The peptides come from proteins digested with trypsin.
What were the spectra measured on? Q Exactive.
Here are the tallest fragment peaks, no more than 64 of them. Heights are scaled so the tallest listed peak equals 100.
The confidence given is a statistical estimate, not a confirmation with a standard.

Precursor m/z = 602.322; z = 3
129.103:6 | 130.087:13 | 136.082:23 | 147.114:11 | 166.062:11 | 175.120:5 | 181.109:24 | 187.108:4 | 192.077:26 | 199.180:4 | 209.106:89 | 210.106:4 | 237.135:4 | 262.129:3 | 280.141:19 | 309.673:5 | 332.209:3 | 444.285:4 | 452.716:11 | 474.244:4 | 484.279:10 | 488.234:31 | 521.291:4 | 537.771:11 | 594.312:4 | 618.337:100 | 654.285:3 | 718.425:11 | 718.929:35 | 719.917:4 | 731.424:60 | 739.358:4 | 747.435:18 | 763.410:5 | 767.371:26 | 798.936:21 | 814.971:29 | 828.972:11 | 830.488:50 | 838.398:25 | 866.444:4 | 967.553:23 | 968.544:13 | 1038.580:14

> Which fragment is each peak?
175.12  y1
521.29  y5
618.34  y6
309.67  y6^2+
731.42  y7
830.49  y8
967.55  y9
484.28  y9^2+
1038.58  y10
763.41  y15^2+
798.94  y16^2+
209.11  b2
280.14  b3
654.29  b7
767.37  b8
838.40  b9
488.23  b10^2+
537.77  b11^2+
594.31  b12^2+
262.13  b3-H2O
181.11  a2
237.14  int. HV

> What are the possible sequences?
1. AHASTEGLAHVLPAFAGR: 0.99

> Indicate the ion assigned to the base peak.
For m/z 618.337, the assignment is y6: the last 6 residues (PAFAGR), charge 1+.

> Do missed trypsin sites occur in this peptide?
No site was missed.

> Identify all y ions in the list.
y1, y5, y6, y7, y8, y9, y10, y15 and y16.

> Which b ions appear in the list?
b2, b3, b7, b8, b9, b10, b11 and b12.